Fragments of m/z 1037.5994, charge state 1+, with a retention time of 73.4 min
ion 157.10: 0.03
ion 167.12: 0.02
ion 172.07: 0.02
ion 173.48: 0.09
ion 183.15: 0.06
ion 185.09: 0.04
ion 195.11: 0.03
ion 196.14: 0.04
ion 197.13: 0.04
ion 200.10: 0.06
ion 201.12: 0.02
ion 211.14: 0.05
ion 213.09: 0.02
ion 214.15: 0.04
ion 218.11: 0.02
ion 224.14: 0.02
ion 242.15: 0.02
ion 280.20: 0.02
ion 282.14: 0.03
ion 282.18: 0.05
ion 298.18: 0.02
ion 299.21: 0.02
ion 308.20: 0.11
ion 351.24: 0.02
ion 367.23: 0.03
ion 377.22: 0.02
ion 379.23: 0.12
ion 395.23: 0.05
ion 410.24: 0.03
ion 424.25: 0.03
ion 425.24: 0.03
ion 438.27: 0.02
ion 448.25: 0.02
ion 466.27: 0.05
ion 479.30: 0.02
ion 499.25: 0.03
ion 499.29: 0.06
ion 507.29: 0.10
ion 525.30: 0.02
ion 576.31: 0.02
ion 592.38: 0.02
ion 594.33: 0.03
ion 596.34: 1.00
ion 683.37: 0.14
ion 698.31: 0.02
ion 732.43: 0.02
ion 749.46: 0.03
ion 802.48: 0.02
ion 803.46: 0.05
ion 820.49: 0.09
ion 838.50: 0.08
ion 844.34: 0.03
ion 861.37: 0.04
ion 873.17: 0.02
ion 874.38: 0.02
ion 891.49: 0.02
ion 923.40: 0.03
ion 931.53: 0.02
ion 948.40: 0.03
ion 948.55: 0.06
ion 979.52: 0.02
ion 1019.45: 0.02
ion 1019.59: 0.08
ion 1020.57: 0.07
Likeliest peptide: QLISPPLAQA - very strong
Modified residues: none
Elemental formula: C47H80N12O14
Theoretical neutral mass: 1036.5917 Da
Intensity explained: 73%
Bond coverage: 7 of 9
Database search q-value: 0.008
Order not shown by the fragments: Q1-L2, P6-L7
Annotated peaks: y2 218.11, y5 499.29, y6 596.34, y7 683.37, b2 242.15, b7 749.46, b8 820.49, b9 948.55, y2-H2O 200.10, b7-NH3 732.43, b8-H2O 802.48, b8-NH3 803.46, b9-NH3 931.53, a2 214.15, precursor-H2O 1019.59, precursor-NH3 1020.57, internal SP-CO 157.10, internal PP-CO 167.12, internal PL-CO 183.15, internal SP 185.09, internal PP 195.11, internal IS 201.12, internal PL 211.14, internal SPP 282.14, internal PLA 282.18, internal ISP 298.18, internal PPL 308.20, internal PPLA 379.23, internal ISPP 395.23, internal PLAQ 410.24, internal PPLAQ 507.29

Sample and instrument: The sample derives from Homo sapiens. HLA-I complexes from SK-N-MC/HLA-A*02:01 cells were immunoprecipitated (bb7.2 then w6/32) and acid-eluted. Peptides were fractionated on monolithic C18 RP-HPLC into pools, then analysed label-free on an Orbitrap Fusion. Experimental condition: run type: fraction series; strain: SK-N-MC expressing HLA-A*02:01; material: cells; health: Ewing sarcoma; treatment: untreated; extract: HLA class I peptides (bb7.2 immunoprecipitation); fraction: 10. The peptides were analyzed without enzymatic digestion. Data acquired on Orbitrap Fusion.